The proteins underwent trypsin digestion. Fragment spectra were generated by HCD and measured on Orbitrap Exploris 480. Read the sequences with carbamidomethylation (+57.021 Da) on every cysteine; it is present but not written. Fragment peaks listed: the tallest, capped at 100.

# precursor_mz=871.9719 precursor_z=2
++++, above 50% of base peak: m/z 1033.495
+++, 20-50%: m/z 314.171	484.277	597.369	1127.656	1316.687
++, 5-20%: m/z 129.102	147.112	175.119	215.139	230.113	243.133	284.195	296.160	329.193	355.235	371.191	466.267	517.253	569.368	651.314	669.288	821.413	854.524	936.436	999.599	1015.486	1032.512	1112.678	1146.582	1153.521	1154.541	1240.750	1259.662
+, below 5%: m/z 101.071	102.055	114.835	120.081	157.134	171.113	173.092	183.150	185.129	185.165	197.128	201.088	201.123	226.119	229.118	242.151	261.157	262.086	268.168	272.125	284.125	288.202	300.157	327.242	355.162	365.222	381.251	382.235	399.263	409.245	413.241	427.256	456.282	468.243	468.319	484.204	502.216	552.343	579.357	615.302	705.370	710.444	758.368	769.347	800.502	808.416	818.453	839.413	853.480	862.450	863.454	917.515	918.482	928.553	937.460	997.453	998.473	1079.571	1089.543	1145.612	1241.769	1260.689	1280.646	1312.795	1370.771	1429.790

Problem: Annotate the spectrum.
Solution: 147.112: y1+ +K, 365.222: y3+ +FA, 651.314: y6+ +GND, 821.413: y8+ +GI, 936.436: y9+ +N(+0.98), 1033.495: y10+ +P, 517.253: y10++, 1146.582: y11+ +I, 1259.662: y12+ +I, 1316.687: y13+ +G, 1429.790: y14+ +I, 243.133: b2+ +EI, 314.171: b3+ +A, 427.256: b4+ +I, 484.277: b5+ +G, 597.369: b6+ +I, 710.444: b7+ +I, 129.102: y1-H2O+, 201.123: y2-NH3+, 1015.486: y10-H2O+, 296.160: b3-H2O+, 409.245: b4-H2O+, 466.267: b5-H2O+, 579.357: b6-H2O+, 102.055: a1+, 215.139: a2+, 399.263: a4+, 456.282: a5+, 569.368: a6+, 863.454: p-NH3++, 157.134: internal IA-CO, 171.113: internal IG, 185.129: internal IA, 242.151: internal AIG, 284.195: internal IGI, 355.235: internal IAIG, 381.251: internal GIIP, 120.081: imm. F

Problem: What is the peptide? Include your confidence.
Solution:
1. EIAIGIIPN(+0.98)GIGNDFAK: confident

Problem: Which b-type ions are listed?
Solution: b2, b3, b4, b5, b6 and b7.